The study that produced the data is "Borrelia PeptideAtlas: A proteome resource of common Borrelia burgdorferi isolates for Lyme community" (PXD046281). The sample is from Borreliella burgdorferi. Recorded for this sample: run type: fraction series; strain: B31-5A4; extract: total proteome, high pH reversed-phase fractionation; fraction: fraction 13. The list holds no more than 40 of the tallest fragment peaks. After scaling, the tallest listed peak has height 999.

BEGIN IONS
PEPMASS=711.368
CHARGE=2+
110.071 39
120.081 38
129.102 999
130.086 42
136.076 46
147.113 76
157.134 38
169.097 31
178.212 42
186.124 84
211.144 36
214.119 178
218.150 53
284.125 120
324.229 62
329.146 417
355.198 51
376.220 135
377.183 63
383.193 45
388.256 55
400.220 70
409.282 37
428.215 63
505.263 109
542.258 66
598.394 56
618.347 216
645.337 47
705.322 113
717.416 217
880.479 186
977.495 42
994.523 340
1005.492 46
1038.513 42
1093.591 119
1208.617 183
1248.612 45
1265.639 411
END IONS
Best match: unassigned
Neutral mass: 1420.721 Da